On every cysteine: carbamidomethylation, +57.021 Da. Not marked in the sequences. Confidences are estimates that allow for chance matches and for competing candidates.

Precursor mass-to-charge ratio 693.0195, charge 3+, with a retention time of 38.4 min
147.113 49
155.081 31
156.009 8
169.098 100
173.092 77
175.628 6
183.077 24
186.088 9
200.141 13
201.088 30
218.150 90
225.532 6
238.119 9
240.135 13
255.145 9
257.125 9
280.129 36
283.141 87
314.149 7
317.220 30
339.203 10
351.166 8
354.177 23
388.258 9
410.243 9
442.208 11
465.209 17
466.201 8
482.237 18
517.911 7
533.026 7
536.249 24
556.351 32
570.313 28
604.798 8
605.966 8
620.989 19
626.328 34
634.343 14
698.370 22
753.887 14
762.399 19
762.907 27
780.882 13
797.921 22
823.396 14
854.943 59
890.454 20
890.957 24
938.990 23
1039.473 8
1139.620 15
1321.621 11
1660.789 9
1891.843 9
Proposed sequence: EAPANAQQQPSRGGEPAAVAK (confidence 0.99)
Calculated mass: 2076.0348 Da; Precursor error: +0.9 ppm; Share of listed intensity explained: 85%; Order not fixed by the main ion series: E1-A2, P10-E15, P16-A17
Fragment matches:
147.113 49 y1
155.081 31 n/a
156.009 8 n/a
169.098 100 int. AP
173.092 77 a2
175.628 6 n/a
183.077 24 b2-18
186.088 9 int. AN
200.141 13 y2-18
201.088 30 b2
218.150 90 y2
225.532 6 n/a
238.119 9 n/a
240.135 13 int. APA
255.145 9 n/a
257.125 9 int. QQ
280.129 36 b3-18
283.141 87 int. PAN
314.149 7 int. NAQ
317.220 30 y3
339.203 10 int. PAAV
351.166 8 b4-18
354.177 23 int. QQP
388.258 9 y4
410.243 9 int. PAAVA
442.208 11 int. NAQQ
465.209 17 b5-18
466.201 8 n/a
482.237 18 int. QQQP
517.911 7 n/a
533.026 7 n/a
536.249 24 b6-18
556.351 32 y6
570.313 28 y12^2
604.798 8 n/a
605.966 8 n/a
620.989 19 n/a
626.328 34 y19^3
634.343 14 y13^2
698.370 22 y14^2
753.887 14 y15-17^2
762.399 19 y15^2
762.907 27 y15^2+i
780.882 13 n/a
797.921 22 y16^2
823.396 14 n/a
854.943 59 y17^2
890.454 20 y18^2
890.957 24 y18^2+i
938.990 23 y19^2
1039.473 8 n/a
1139.620 15 y12
1321.621 11 n/a
1660.789 9 n/a
1891.843 9 n/a

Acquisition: Organisms in this study: Leishmania tarentolae and Trypanosoma cruzi cruzi. Digestion enzyme: trypsin. The fragmentation method was HCD, and the measurements were made on Q Exactive.